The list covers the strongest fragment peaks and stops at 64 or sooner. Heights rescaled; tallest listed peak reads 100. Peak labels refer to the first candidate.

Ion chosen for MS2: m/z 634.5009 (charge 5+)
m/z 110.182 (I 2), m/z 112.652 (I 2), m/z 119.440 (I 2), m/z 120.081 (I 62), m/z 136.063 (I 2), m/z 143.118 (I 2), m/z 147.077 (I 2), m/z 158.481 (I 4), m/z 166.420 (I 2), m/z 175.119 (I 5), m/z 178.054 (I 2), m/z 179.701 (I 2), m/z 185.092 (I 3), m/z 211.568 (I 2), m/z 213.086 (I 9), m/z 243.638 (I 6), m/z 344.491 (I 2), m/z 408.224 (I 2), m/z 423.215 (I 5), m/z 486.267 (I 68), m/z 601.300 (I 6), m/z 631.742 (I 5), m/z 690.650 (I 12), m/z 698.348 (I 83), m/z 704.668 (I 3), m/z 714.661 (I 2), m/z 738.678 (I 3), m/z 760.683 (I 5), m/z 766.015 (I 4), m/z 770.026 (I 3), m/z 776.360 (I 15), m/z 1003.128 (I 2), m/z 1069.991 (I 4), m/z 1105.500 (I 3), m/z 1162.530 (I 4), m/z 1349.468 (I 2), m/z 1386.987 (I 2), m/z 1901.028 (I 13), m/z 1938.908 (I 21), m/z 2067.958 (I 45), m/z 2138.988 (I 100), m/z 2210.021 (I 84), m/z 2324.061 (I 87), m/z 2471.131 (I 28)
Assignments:
- y1 +R, 175.119
- y4 +PVD, 486.267
- y4^2+, 243.638
- y5 +D, 601.300
- y6 +P, 698.348
- y7^2+ +F, 423.215
- b16, 1938.908
- b17 +E, 2067.958
- b18 +A, 2138.988
- b18^2+, 1069.991
- b19 +A, 2210.021
- b20 +N, 2324.061
- b20^2+, 1162.530
- b21 +F, 2471.131
- int(PD-CO), 185.092
- int(PD), 213.086
- imm. F, 120.081
Match: NQLRDEVDRTVTHMQDEAANFPDPVDR
Estimated probability: 90%
Modifications: none | Precursor error: -0.3 ppm | Matched intensity: 86% | Bond coverage: 9 of 26 | Residues whose order the peaks leave open: N1-D16, P24-D26

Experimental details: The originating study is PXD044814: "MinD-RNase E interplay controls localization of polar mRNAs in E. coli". Source organism: Escherichia coli. Experimental condition: strain: chi1488 (minicell-producing); material: minicells (cell poles); extract: anti-GFP pull-down of MS2-GFP-bound RNA, on-bead tryptic digest. Enzymatic digestion was performed using trypsin. Spectrometer: Q Exactive Plus. Note that fragments of known charge are reported as if singly charged.